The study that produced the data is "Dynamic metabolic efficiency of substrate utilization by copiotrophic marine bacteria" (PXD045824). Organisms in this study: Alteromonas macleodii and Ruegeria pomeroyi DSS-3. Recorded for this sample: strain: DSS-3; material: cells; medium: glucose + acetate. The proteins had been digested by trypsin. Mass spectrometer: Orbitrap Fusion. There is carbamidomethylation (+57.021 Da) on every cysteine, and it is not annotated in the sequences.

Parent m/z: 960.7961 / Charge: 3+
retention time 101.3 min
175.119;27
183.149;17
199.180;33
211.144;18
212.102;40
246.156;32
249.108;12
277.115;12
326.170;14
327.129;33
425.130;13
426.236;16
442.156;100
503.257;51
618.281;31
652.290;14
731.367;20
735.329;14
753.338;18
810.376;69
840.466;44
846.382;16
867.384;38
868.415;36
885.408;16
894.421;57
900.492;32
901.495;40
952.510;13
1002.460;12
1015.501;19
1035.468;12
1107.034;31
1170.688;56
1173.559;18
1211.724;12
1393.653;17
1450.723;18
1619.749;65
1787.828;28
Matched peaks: 175.119: y1, 246.156: y2, 503.257: y5, 618.281: y6, 731.367: y7, 868.415: y8, 1015.501: y9, 1173.559: y11, 1393.653: y13, 1619.749: y15, 810.376: y15 2+, 1787.828: y17, 894.421: y17 2+, 1107.034: y21 2+, 753.338: y14-NH3 2+, 885.408: y17-H2O 2+, 199.180: a2, 183.149: int(IP-CO), 211.144: int(IP), 212.102: int(PN), 326.170: int(DPL), 327.129: int(PND), 426.236: int(PLTN), 442.156: int(PNDD), 652.290: int(PNDDPL)
Rank 1: LIPNDDPLTNPAPEGYGTFHIDAGEAR
Conf.: good
Chemical formula: C127H190N34O43
Theoretical neutral mass: 2879.3726 Da
Mass error: -2.1 ppm
Intensity explained: 70%
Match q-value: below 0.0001
Protein match: Uncharacterized protein (SPO1337a, V5UYW8)
Residues: 121-147
Neutral mass: 2879.366 Da
Order not shown by the fragments: L1-D6, P7-N10, P11-A12, P13-E14, G15-Y16, G17-T18, A23-E25